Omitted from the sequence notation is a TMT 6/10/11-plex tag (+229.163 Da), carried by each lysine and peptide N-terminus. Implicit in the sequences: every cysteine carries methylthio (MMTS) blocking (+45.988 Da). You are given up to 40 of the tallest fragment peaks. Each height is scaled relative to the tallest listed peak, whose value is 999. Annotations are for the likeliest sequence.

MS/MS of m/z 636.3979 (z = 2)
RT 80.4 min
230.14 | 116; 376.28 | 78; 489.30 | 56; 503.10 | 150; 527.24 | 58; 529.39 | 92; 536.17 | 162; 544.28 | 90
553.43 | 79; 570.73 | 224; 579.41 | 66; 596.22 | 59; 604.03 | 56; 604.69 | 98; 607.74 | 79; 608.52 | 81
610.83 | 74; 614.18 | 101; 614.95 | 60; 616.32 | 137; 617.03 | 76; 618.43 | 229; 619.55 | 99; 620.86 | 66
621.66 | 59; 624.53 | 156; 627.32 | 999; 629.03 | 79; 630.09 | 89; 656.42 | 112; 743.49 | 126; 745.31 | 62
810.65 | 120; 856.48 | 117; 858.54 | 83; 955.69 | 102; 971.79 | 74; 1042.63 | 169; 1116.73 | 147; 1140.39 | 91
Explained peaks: 529.39 is y4; 627.32 is precursor-H2O^2; 743.49 is b5; 745.31 is y6; 856.48 is b6; 858.54 is y7; 971.79 is y8
Best candidate: AILSELLQR, very strong
Calculated monoisotopic mass: 1270.7812 Da | Precursor mass error: +0.1 ppm | Intensity explained: 31% | Bonds covered: 5 of 8 | From protein: Kalirin (KALRN, O60229) | Position in protein: 1103-1111 | Species: Homo sapiens | Observed mass: 1270.781 Da

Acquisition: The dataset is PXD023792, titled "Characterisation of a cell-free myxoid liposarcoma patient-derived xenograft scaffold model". This sample is of Homo sapiens origin. The study builds a cell-free 3D model of myxoid liposarcoma by decellularising patient-derived xenograft tumours grown in nude mice. Mass spectrometry characterised the protein composition of the scaffolds (four replicates), which were then repopulated with sarcoma cells with or without FUS::DDIT3 expression and studied by RNA sequencing. Sample details: material: decellularised tumour scaffold; clinical group: myxoid liposarcoma. Protease: trypsin. Acquired on Orbitrap Fusion with CID. The fragment scans are low resolution (about ±0.5 m/z).